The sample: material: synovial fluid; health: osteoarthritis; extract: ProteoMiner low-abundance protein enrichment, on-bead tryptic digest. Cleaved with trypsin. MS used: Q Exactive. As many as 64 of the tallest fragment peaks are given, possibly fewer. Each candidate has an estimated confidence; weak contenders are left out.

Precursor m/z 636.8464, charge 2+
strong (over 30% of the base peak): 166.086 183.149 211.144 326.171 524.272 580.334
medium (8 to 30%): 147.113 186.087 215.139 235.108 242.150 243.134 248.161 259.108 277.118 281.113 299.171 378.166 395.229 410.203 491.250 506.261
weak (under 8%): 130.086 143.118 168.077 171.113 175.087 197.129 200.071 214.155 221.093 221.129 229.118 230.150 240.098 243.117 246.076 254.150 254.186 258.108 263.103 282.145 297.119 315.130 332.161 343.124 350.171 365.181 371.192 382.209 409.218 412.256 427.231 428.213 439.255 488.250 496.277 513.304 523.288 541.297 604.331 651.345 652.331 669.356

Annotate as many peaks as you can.
- 166.086: y1
- 281.113: y2
- 491.250: y4
- 604.331: y5
- 243.134: b2
- 371.192: b3
- 428.213: b4
- 541.297: b5
- 669.356: b6
- 263.103: y2-H2O
- 410.203: b4-H2O
- 523.288: b5-H2O
- 524.272: b5-NH3
- 651.345: b6-H2O
- 652.331: b6-NH3
- 215.139: a2
- 513.304: a5
- 297.119: int EQG-H2O
- 299.171: int QGI
- 315.130: int EQG
- 326.171: int PLD
- 412.256: int GIQL
- 427.231: int QGIQ
- 439.255: int LPLD

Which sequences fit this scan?
LEQGIQLPLDF - very strong

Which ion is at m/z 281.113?
For m/z 281.113, the assignment is y2: the last 2 residues (DF), charge 1+.

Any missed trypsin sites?
Missed sites: 0.